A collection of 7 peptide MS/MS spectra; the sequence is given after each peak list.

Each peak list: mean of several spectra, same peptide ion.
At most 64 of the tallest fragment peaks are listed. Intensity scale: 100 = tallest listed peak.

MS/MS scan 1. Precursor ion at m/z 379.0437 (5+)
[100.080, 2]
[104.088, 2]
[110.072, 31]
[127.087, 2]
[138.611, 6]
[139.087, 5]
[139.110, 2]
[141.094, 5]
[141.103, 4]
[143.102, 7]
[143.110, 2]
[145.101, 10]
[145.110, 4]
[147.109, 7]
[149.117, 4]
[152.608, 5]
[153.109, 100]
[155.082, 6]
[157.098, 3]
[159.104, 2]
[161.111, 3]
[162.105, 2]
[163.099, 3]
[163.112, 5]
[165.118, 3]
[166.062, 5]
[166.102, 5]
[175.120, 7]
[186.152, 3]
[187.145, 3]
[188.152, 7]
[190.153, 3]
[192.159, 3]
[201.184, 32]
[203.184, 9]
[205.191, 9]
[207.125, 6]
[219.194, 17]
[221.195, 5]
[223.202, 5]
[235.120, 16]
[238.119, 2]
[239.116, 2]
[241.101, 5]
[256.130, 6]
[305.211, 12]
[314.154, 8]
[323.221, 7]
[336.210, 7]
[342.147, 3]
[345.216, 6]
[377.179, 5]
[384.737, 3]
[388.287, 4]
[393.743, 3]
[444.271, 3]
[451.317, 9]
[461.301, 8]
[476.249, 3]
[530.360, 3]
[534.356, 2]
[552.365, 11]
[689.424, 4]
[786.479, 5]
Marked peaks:
m/z 451.317: y1+ +K(+304.21)
m/z 552.365: y2+ +T
m/z 689.424: y3+ +H
m/z 345.216: y3++
m/z 786.479: y4+ +P
m/z 393.743: y4++
m/z 534.356: y2-H2O+
m/z 336.210: y3-H2O++
m/z 384.737: y4-H2O++
m/z 110.072: H immonium
m/z 305.211: intact tag
Putative IDs:
1. (+304.21)-PGTIK(+304.21)PHTK(+304.21) (confidence 99%)
Calculated monoisotopic mass: 1890.1819 Da | Backbone bonds with an ion: 4 of 8

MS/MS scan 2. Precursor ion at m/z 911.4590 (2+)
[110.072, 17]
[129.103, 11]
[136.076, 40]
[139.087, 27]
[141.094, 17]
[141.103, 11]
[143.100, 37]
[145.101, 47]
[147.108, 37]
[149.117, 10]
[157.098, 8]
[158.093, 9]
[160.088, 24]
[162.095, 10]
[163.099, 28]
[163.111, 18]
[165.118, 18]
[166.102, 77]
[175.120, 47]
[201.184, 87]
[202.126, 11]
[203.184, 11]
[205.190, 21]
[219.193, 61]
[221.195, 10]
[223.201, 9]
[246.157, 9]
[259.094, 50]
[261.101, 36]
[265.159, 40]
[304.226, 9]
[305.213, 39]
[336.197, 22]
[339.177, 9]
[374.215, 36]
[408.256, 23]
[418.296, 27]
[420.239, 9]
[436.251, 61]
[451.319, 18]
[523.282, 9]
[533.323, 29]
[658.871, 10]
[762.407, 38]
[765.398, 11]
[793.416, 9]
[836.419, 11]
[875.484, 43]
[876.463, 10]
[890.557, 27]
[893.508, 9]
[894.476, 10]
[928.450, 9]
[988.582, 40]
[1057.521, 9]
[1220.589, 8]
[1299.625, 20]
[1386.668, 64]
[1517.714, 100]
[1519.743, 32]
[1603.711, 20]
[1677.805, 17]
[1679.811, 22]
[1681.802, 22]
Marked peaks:
m/z 175.120: y1+ +R
m/z 246.157: y2+ +A
m/z 374.215: y3+ +Q
m/z 765.398: y6+ +YVE
m/z 928.450: y7+ +Y
m/z 1299.625: y12+
m/z 1386.668: y13+ +S
m/z 436.251: b1+ +(+304.21)-M
m/z 523.282: b2+ +S
m/z 793.416: b6+
m/z 894.476: b7+ +T
m/z 1057.521: b8+ +Y
m/z 1220.589: b9+ +Y
m/z 158.093: y1-NH3+
m/z 876.463: b7-H2O+
m/z 408.256: a1+
m/z 136.076: Y immonium
m/z 305.213: intact tag
Putative IDs:
1. (+304.21)-MSGGGVTYYVEQAR (confidence 99%)
Calculated monoisotopic mass: 1820.9034 Da | Backbone bonds with an ion: 9 of 13

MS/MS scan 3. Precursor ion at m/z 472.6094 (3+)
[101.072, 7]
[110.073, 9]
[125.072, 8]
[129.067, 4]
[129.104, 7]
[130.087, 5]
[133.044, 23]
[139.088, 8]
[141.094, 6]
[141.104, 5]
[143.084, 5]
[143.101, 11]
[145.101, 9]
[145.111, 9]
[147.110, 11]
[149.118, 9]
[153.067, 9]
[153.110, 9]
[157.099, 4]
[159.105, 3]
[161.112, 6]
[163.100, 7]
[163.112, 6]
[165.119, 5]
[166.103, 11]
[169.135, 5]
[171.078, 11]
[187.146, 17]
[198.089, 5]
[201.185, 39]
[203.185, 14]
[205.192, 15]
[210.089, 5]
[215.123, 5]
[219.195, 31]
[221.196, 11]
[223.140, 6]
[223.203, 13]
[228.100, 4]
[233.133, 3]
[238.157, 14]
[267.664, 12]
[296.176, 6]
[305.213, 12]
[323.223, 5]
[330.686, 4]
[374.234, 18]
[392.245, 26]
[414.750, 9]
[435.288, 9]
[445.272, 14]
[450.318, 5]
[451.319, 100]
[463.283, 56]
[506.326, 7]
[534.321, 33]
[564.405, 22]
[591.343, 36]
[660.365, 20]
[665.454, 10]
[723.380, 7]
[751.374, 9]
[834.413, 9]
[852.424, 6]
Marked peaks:
m/z 451.319: y1+ +K(+304.21)
m/z 564.405: y2+ +I
m/z 665.454: y3+ +T
m/z 392.245: b1+ +(+304.21)-S
m/z 463.283: b2+ +A
m/z 534.321: b3+ +A
m/z 591.343: b4+ +G
m/z 751.374: b5+ +C(+57.02)
m/z 852.424: b6+ +T
m/z 445.272: b2-H2O+
m/z 834.413: b6-H2O+
m/z 435.288: a2+
m/z 506.326: a3+
m/z 723.380: a5+
m/z 101.072: int(AG-CO)
m/z 129.067: int(AG)
m/z 143.084: int(AA)
m/z 133.044: C(cam) immonium
m/z 305.213: intact tag
Putative IDs:
1. (+304.21)-SAAGC(+57.02)TIK(+304.21) (confidence 99%)
Calculated monoisotopic mass: 1414.8064 Da | Backbone bonds with an ion: 7 of 7

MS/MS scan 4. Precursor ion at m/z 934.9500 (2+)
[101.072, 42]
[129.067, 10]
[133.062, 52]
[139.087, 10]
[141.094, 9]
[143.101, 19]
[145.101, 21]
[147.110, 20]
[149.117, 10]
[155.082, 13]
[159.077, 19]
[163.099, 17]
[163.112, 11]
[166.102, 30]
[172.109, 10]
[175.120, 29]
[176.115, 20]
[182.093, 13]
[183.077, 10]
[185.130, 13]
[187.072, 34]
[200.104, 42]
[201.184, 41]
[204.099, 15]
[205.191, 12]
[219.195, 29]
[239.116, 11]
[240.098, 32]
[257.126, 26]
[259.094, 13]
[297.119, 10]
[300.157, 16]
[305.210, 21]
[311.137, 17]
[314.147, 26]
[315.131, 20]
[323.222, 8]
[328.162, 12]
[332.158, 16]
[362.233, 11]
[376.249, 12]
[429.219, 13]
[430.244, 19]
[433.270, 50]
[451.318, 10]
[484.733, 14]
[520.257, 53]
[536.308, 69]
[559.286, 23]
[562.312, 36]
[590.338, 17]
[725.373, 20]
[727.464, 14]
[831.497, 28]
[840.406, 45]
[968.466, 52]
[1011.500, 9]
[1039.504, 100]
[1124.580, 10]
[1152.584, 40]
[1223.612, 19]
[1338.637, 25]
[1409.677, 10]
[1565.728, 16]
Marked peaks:
m/z 133.062: y1+ +N
m/z 204.099: y2+ +A
m/z 332.158: y3+ +Q
m/z 433.270: b1+ +(+304.21)-Q
m/z 562.312: b2+ +E
m/z 725.373: b3+ +Y
m/z 840.406: b4+ +D
m/z 968.466: b5+ +Q
m/z 1039.504: b6+ +A
m/z 1152.584: b7+ +L
m/z 1223.612: b8+ +A
m/z 1338.637: b9+ +D
m/z 1409.677: b10+ +A
m/z 187.072: y2-NH3+
m/z 314.147: y3-H2O+
m/z 315.131: y3-NH3+
m/z 1011.500: y10-H2O+
m/z 1124.580: a7+
m/z 300.157: int(LAD)
m/z 328.162: int(AQQ)
m/z 101.072: Q immonium
m/z 305.210: intact tag
Putative IDs:
1. (+304.21)-QEYDQALADAQQAN (confidence 99%)
Calculated monoisotopic mass: 1867.8855 Da | Backbone bonds with an ion: 13 of 13

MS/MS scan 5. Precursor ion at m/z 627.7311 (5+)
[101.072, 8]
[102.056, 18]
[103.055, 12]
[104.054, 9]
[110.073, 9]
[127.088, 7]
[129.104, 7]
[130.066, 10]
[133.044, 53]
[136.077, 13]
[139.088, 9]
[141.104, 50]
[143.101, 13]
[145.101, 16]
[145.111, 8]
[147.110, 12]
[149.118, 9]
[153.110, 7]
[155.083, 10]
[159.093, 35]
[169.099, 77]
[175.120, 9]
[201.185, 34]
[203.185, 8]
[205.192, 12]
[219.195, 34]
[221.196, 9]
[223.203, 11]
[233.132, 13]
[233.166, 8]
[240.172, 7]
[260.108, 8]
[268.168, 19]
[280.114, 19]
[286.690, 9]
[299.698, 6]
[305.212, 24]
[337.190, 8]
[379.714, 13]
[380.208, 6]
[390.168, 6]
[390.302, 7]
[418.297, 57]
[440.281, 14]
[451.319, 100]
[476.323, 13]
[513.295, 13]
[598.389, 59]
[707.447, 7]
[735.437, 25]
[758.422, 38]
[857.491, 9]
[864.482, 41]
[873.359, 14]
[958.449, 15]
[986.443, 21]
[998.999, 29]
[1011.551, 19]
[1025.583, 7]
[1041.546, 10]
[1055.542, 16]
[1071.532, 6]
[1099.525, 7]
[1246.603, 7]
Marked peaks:
m/z 451.319: y1+ +K(+304.21)
m/z 598.389: y2+ +F
m/z 299.698: y2++
m/z 758.422: y3+ +C(+57.02)
m/z 379.714: y3++
m/z 857.491: y4+ +V
m/z 1025.583: y6+ +PA
m/z 513.295: y6++
m/z 418.297: b1+ +(+304.21)-L
m/z 735.437: b4+ +GPY
m/z 864.482: b5+ +E
m/z 1011.551: b6+ +F
m/z 998.999: b15++
m/z 1055.542: b16++ +I
m/z 390.302: a1+
m/z 707.447: a4+
m/z 268.168: int(GIP)
m/z 390.168: int(PYE)
m/z 102.056: E immonium
m/z 133.044: C(cam) immonium
m/z 136.077: Y immonium
m/z 305.212: intact tag
Putative IDs:
1. (+304.21)-LGPYEFIC(+57.02)TGRPDEGIPAVC(+57.02)FK(+304.21) (confidence 90%)
Calculated monoisotopic mass: 3133.6190 Da | Backbone bonds with an ion: 10 of 21

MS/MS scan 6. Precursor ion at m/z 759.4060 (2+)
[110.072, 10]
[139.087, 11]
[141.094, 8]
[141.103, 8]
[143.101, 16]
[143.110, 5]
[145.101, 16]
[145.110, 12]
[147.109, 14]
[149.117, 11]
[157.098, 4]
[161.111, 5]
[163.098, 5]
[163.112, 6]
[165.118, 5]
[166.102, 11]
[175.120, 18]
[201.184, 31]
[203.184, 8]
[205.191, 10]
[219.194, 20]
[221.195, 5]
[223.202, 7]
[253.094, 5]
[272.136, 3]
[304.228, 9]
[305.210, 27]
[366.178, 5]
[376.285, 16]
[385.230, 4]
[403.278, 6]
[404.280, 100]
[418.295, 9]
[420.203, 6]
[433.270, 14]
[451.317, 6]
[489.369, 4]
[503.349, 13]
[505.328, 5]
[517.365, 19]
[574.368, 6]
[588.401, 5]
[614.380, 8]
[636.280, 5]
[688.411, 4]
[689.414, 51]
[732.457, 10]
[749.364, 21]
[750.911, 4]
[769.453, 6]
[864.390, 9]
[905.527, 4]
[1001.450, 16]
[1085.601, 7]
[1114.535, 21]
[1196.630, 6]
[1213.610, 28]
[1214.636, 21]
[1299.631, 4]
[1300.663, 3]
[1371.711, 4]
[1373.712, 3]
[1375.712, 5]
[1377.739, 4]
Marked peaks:
m/z 175.120: y1+ +R
m/z 420.203: y3+ +MN
m/z 636.280: y5+ +SE
m/z 749.364: y6+ +I
m/z 864.390: y7+ +D
m/z 1001.450: y8+ +H
m/z 1114.535: y9+ +I
m/z 404.280: b1+ +(+304.21)-V
m/z 517.365: b2+ +I
m/z 769.453: b4+ +HD
m/z 272.136: y2-NH3+
m/z 366.178: y6-H2O++
m/z 376.285: a1+
m/z 489.369: a2+
m/z 110.072: H immonium
m/z 305.210: intact tag
Putative IDs:
1. (+304.21)-VIHDISEMNR (confidence 99%)
Calculated monoisotopic mass: 1516.7975 Da | Backbone bonds with an ion: 7 of 9

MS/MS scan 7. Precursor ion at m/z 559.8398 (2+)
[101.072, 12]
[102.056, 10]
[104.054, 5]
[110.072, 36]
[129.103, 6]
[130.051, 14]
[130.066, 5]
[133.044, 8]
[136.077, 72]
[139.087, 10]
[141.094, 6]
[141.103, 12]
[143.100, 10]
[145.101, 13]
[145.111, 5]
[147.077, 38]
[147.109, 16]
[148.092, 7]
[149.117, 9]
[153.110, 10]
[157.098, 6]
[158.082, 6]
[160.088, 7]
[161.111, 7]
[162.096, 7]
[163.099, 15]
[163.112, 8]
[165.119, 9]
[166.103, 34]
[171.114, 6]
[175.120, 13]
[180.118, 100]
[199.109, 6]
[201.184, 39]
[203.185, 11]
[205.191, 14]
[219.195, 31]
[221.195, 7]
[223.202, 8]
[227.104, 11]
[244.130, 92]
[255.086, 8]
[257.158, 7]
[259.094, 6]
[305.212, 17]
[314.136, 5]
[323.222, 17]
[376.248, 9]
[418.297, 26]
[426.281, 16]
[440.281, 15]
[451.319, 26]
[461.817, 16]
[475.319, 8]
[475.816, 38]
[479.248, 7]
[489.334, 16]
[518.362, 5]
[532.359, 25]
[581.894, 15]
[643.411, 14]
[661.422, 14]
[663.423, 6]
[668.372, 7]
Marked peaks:
m/z 147.077: y1+ +Q
m/z 244.130: y2+ +P
m/z 418.297: b1+ +(+304.21)-L
m/z 489.334: b2+ +A
m/z 661.422: b4+ +AT
m/z 130.051: y1-NH3+
m/z 227.104: y2-NH3+
m/z 643.411: b4-H2O+
m/z 101.072: Q immonium
m/z 305.212: intact tag
Putative IDs:
1. (+304.21)-LAATITPQ (confidence 99%)
Calculated monoisotopic mass: 1117.6650 Da | Backbone bonds with an ion: 5 of 7

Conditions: Organism: Escherichia coli. MS/MS fragmentation: HCD.